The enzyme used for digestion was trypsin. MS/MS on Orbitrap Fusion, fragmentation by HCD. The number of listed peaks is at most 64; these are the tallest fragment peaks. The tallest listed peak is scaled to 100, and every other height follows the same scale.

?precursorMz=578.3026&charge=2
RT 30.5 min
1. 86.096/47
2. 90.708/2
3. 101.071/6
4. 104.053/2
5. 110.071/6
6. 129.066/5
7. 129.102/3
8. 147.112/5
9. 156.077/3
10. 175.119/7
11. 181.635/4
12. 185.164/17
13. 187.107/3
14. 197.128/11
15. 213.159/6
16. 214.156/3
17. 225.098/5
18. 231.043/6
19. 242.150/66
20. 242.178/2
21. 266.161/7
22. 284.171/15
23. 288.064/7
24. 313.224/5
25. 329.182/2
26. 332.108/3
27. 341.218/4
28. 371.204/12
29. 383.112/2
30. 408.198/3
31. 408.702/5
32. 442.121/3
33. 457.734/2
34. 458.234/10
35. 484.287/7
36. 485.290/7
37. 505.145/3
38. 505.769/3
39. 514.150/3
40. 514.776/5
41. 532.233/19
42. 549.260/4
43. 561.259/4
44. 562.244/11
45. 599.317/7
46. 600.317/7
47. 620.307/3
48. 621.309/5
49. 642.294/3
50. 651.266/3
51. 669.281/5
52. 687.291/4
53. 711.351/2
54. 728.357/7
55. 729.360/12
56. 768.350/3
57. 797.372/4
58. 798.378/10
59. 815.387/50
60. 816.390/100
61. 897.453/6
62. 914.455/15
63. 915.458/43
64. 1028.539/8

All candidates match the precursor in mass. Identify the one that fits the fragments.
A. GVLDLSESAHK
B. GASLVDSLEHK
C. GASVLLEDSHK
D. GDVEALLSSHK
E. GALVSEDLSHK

(E)

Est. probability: 99%
What each peak is:
242.150: b_3
815.387: y_7
86.096: immonium L/I
185.164: int(LV-CO)
914.455: y_8
284.171: y_2
371.204: y_3
266.161: y_2-H2O
728.357: y_6
599.317: y_5
484.287: y_4
213.159: int(LV)
110.071: immonium H
101.071: a_2
313.224: a_4
129.066: b_2
225.098: int(SH)
147.112: y_1
797.372: y_7-H2O
341.218: b_4
129.102: y_1-H2O
332.108: int(SED)
214.156: a_3
187.107: int(VS)
408.198: y_7^2
457.734: y_8^2